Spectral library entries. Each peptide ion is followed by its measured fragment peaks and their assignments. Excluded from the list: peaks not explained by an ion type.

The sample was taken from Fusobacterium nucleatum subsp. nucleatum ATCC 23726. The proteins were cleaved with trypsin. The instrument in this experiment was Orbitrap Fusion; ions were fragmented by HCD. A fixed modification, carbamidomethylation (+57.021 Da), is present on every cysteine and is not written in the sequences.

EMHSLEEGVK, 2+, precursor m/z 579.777
110.071,"999" immonium H;
129.102,"432" y1-H2O;
130.086,"510" y1-NH3;
147.113,"704" y1;
225.099,"214" int HS;
233.096,"252" a2;
246.182,"129" y2;
269.107,"140" int MH;
303.203,"384" y3;
316.115,"101" int EEG;
380.139,"389" b3-H2O;
398.150,"323" b3;
414.235,"82" y4-H2O;
432.246,"247" y4;
440.731,"297" y8-H2O++;
449.736,"560" y8++;
467.172,"323" b4-H2O;
467.226,"101" int HSLE;
485.182,"122" b4;
561.289,"201" y5;
570.773,"132" p-H2O++;
598.267,"79" b5;
674.373,"272" y6;
709.299,"188" b6-H2O;
727.309,"89" b6;
761.405,"871" y7;
838.341,"96" b7-H2O;
895.362,"171" b8-H2O;
898.463,"276" y8;
913.373,"119" b8
Estimated confidence: 99%

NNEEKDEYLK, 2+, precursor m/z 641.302
129.102,"796" y1-H2O;
130.086,"503" y1-NH3;
136.076,"302" immonium Y;
147.113,"999" y1;
212.067,"303" b2-NH3;
229.093,"397" b2;
260.197,"413" y2;
341.110,"135" b3-NH3;
358.137,"185" b3;
408.141,"221" int DEY;
423.261,"203" y3;
552.304,"193" y4;
632.789,"118" p-NH3++;
667.331,"352" y5;
795.426,"222" y6;
859.344,"204" b7;
924.468,"270" y7;
1053.512,"206" y8
Estimated confidence: 99%

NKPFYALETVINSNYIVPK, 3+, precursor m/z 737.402
226.119,"180" b2-NH3;
226.156,"166" y2-H2O;
243.146,"118" b2;
244.166,"999" y2;
343.235,"253" y3;
365.147,"157" int SNY;
408.193,"237" int PFY;
478.231,"109" int SNYI;
479.190,"274" int NSNY;
479.231,"334" int PFYA;
592.316,"162" int PFYAL;
650.331,"123" b5;
721.366,"522" b6;
820.457,"111" y7;
834.453,"236" b7;
934.501,"277" y8;
963.495,"158" b8;
1046.533,"268" b9-H2O;
1064.544,"154" b9
Estimated confidence: 99%

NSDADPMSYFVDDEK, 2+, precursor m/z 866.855
147.113,"385" y1;
174.087,"432" a2;
184.072,"283" b2-H2O;
185.056,"260" b2-NH3;
202.082,"999" b2;
203.066,"222" int SD;
258.145,"268" y2-H2O;
276.156,"291" y2;
299.099,"255" b3-H2O;
300.083,"202" b3-NH3;
316.133,"285" int PMS;
317.110,"443" b3;
391.183,"269" y3;
506.210,"505" y4;
605.279,"426" y5;
626.266,"218" int PMSYF;
752.346,"530" y6;
766.319,"217" y13++;
915.410,"315" y7;
1002.442,"525" y8;
1230.534,"904" y10
Estimated confidence: 99%